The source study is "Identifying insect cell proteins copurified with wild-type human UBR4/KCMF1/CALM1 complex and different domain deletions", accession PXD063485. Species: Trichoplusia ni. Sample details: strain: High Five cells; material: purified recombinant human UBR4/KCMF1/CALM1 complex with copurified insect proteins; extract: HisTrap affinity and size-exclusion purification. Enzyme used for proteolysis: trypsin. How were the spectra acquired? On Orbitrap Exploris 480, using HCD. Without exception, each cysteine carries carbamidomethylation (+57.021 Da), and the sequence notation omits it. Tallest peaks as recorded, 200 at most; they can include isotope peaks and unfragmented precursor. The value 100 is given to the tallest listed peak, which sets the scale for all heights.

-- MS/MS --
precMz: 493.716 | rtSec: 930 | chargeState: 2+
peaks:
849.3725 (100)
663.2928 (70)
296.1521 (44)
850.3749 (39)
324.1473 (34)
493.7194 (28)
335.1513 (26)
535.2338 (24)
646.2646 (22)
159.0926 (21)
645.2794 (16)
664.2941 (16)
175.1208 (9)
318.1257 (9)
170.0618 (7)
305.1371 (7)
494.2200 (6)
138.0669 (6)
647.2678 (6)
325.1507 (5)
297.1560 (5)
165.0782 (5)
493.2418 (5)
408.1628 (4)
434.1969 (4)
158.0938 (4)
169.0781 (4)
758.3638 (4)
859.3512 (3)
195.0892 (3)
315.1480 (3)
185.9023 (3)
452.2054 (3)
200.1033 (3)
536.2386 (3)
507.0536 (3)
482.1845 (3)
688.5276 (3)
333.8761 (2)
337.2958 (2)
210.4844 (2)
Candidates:
* HWQAECR, probability 99%
Modified residues: only the fixed ones; Theoretical neutral mass: 985.4188 Da; Share of listed intensity explained: 88%; From protein: Nuclear pore complex protein Nup85 (LOC113492237, A0A7E5VAW0); Order not fixed by the main ion series: A4-E5
Peak assignments: 849.3725: y6+ | 663.2928: y5+ | 296.1521: a2+ | 850.3749: y6+ isotope | 324.1473: b2+ | 493.7194: p++ | 335.1513: y2+ | 535.2338: y4+ | 646.2646: y5-NH3+ | 159.0926: imm W | 645.2794: y5-H2O+ | 664.2941: y5+ isotope | 175.1208: y1+ | 318.1257: y2-NH3+ | 494.2200: p++ isotope | 647.2678: y5-NH3+ isotope | 325.1507: b2+ isotope | 297.1560: a2+ isotope | 434.1969: b3-H2O+ | 158.0938: y1-NH3+ | 315.1480: internal WQ | 452.2054: b3+ | 200.1033: internal QA | 536.2386: y4+ isotope